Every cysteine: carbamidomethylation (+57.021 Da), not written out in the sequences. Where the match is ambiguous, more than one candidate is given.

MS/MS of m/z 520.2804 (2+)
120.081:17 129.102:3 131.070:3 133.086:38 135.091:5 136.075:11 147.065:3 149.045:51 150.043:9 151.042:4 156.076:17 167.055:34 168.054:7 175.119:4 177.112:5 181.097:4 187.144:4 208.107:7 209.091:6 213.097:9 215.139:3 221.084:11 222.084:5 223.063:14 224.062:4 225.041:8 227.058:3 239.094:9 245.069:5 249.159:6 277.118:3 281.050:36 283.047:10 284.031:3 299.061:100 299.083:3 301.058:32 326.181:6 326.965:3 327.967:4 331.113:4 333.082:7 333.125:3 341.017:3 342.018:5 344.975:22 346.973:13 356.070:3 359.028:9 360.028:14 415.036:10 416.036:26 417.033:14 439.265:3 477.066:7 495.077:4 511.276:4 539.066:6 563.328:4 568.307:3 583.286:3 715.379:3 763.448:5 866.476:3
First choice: QPVFELLGH, probability 90%
Elemental formula: C49H74N12O13
Mass error: -3.4 ppm
Bond coverage: 6 of 8
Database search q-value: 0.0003
Source protein: Peroxisomal targeting signal 2 receptor (PEX7, O00628)
Organism: Homo sapiens
Precursor neutral mass: 1038.546 Da
Peptide ends: one end was not made by the enzyme
Ion assignments:
120.081 17 immonium F
129.102 3 ?
131.070 3 ?
133.086 38 ?
135.091 5 ?
136.075 11 ?
147.065 3 ?
149.045 51 ?
150.043 9 ?
151.042 4 ?
156.076 17 y1
167.055 34 ?
168.054 7 ?
175.119 4 ?
177.112 5 ?
181.097 4 ?
187.144 4 ?
208.107 7 b2-H2O
209.091 6 b2-NH3
213.097 9 y2
215.139 3 ?
221.084 11 ?
222.084 5 ?
223.063 14 ?
224.062 4 ?
225.041 8 ?
227.058 3 ?
239.094 9 ?
245.069 5 ?
249.159 6 ?
277.118 3 ?
281.050 36 ?
283.047 10 ?
284.031 3 ?
299.061 100 ?
299.083 3 ?
301.058 32 ?
326.181 6 y3
326.965 3 ?
327.967 4 ?
331.113 4 ?
333.082 7 ?
333.125 3 ?
341.017 3 ?
342.018 5 ?
344.975 22 ?
346.973 13 ?
356.070 3 ?
359.028 9 ?
360.028 14 ?
415.036 10 ?
416.036 26 ?
417.033 14 ?
439.265 3 y4
477.066 7 ?
495.077 4 ?
511.276 4 prec-H2O++
539.066 6 ?
563.328 4 ?
568.307 3 y5
583.286 3 b5-H2O
715.379 3 y6
763.448 5 ?
866.476 3 b8-H2O

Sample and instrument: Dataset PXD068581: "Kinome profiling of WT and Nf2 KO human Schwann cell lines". The biological source of the sample is Homo sapiens. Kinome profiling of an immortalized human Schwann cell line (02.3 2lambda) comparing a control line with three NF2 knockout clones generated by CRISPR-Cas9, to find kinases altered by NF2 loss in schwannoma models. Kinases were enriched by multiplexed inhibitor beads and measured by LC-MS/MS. Sample conditions: strain: hTERT ipn02.3 2lambda Schwann cell line; material: cultured Schwann cells; genotype: NF2 knockout; clone: NF2 knockout clone 3; medium: DMEM with 10% fetal bovine serum; extract: multiplexed kinase inhibitor bead (MIB) enrichment. Cleaved with trypsin. Note that the data were acquired on Q Exactive HF with HCD fragmentation.